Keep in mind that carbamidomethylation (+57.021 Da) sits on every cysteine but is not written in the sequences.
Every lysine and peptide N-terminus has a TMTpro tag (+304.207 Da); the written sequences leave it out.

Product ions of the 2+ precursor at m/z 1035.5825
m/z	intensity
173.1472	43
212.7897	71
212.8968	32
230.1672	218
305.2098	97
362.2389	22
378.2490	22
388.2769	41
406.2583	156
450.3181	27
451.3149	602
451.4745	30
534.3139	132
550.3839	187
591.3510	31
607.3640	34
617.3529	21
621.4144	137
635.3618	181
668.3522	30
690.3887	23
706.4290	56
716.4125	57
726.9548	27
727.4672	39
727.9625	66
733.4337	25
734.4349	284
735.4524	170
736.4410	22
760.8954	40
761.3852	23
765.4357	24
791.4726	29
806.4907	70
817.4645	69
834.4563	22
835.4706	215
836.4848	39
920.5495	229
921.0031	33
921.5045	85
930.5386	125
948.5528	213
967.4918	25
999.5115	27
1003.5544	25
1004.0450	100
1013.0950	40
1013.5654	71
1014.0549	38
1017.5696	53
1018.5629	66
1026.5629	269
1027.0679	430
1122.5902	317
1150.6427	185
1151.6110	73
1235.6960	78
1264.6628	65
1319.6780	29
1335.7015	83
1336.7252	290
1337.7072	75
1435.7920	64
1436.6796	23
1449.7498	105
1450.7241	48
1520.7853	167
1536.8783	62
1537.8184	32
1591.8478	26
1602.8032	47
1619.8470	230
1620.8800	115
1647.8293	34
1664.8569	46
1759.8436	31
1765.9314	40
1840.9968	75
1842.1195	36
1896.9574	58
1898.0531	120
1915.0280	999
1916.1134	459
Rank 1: TQTVTISDNANAVK (almost certain)
Molecular formula: C76[13C]14H154N20[15N]4O30 | Calculated mass: 2069.1614 Da | Cleavages seen: 12 of 13 | Organism: Homo sapiens
Peak assignments: 451.3149 = y1 | 550.3839 = y2 | 621.4144 = y3 | 735.4524 = y4 | 806.4907 = y5 | 920.5495 = y6 | 1122.5902 = y8 | 1235.6960 = y9 | 1336.7252 = y10 | 1435.7920 = y11 | 1536.8783 = y12 | 406.2583 = b1 | 534.3139 = b2 | 635.3618 = b3 | 734.4349 = b4 | 835.4706 = b5 | 948.5528 = b6 | 1150.6427 = b8 | 1264.6628 = b9 | 1335.7015 = b10 | 1449.7498 = b11 | 1520.7853 = b12 | 1619.8470 = b13 | 1319.6780 = y10-NH3 | 617.3529 = b3-H2O | 716.4125 = b4-H2O | 817.4645 = b5-H2O | 930.5386 = b6-H2O | 1017.5696 = b7-H2O | 1018.5629 = b7-NH3 | 1602.8032 = b13-NH3 | 607.3640 = a3 | 1591.8478 = a13 | 1026.5629 = parent-H2O++ | 1027.0679 = parent-NH3++ | 305.2098 = whole tag

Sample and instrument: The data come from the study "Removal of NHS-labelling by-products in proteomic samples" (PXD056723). The study's record names Homo sapiens and Bos taurus. Experimental condition: strain: Expi293; material: cell line tryptic peptides; treatment: Tris quench. Proteolytic enzyme: trypsin. Measured on Orbitrap Ascend (HCD).